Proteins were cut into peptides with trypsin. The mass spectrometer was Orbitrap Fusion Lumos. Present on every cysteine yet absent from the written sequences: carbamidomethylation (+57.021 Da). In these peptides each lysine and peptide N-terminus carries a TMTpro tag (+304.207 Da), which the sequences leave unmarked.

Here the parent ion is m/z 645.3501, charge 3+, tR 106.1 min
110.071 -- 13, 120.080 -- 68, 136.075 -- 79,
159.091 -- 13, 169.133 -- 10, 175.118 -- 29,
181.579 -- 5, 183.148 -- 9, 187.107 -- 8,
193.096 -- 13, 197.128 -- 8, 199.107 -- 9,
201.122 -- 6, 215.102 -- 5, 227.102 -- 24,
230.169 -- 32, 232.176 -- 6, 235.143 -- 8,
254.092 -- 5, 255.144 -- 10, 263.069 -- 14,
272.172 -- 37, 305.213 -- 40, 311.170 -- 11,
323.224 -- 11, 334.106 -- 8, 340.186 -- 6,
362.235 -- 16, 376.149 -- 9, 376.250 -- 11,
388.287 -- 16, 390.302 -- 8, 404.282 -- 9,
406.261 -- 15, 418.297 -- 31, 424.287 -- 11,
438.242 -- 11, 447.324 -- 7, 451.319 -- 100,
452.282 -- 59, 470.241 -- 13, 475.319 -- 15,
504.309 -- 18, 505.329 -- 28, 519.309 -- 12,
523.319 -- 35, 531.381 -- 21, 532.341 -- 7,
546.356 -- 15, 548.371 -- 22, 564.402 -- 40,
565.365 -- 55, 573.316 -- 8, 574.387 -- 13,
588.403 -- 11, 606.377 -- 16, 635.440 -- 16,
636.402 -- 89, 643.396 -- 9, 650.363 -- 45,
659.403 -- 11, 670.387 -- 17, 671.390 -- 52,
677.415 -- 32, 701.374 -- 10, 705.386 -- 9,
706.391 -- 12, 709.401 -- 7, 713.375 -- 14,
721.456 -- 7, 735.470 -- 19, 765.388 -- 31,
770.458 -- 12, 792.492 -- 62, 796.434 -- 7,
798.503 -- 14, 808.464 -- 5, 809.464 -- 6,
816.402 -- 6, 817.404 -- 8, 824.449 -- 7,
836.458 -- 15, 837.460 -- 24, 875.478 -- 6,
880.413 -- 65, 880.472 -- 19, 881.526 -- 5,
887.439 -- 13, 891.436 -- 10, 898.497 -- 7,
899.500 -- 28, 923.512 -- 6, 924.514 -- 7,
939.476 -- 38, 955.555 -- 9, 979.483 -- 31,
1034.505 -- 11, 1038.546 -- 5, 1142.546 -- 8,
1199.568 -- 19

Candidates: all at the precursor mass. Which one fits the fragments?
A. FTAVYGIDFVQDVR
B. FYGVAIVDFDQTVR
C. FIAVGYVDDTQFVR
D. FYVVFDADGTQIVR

Choice C, FIAVGYVDDTQFVR. How many b and y ions does each candidate match? 2 for A, 6 for B, 13 for C and 2 for D.

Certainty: 99%
Assigned peaks:
m/z 175.118: y1
m/z 650.363: y5
m/z 765.388: y6
m/z 880.413: y7
m/z 979.483: y8
m/z 1142.546: y9
m/z 1199.568: y10
m/z 452.282: b1
m/z 565.365: b2
m/z 636.402: b3
m/z 735.470: b4
m/z 792.492: b5
m/z 955.555: b6
m/z 424.287: a1
m/z 120.080: immonium F
m/z 136.075: immonium Y
m/z 305.213: tag ion